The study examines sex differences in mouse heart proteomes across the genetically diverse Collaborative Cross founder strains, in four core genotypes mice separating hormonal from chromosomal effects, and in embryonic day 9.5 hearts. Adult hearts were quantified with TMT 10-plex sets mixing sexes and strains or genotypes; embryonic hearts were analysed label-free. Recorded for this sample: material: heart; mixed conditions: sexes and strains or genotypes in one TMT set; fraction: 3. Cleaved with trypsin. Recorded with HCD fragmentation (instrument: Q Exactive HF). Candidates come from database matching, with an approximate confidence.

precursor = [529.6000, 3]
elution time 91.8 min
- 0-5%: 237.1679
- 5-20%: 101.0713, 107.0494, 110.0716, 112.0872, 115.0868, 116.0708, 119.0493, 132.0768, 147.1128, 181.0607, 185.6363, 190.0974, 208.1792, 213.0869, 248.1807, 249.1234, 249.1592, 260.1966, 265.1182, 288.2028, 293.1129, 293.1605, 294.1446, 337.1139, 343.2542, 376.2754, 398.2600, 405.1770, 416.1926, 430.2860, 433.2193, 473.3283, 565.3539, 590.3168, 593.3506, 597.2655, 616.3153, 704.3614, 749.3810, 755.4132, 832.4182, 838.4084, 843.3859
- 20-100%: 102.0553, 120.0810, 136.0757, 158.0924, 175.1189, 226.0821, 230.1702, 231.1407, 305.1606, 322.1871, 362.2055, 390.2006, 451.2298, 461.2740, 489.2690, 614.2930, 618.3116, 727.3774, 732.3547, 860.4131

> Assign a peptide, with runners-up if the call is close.
[+229.1629]-C[+57.0215]VENQIYEFR
Chance of being right: 99%

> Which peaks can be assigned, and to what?
390.2006 -> b1 | 614.2930 -> y4 | 489.2690 -> b2 | 322.1871 -> y2 | 136.0757 -> Y immonium | 618.3116 -> b3 | 230.1702 -> whole tag | 175.1189 -> y1 | 732.3547 -> b4 | 102.0553 -> E immonium | 120.0810 -> F immonium | 727.3774 -> y5 | 305.1606 -> y2-17 | 461.2740 -> a2 | 158.0924 -> y1-17 | 451.2298 -> y3 | 860.4131 -> b5 | 362.2055 -> a1 | 293.1129 -> int YE | 101.0713 -> Q immonium | 843.3859 -> b5-17 | 590.3168 -> a3 | 265.1182 -> int YE-28 | 832.4182 -> a5 | 838.4084 -> y6-17 | 112.0872 -> R-17 immonium | 597.2655 -> y4-17 | 433.2193 -> y3-18 | 704.3614 -> a4

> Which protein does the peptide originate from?
Titin (Ttn, A2ASS6), residues 19954 to 19963.

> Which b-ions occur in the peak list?
b1, b2, b3, b4 and b5.

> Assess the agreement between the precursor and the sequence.
Referenced to the computed m/z of 529.5993, the error is +1.3 ppm.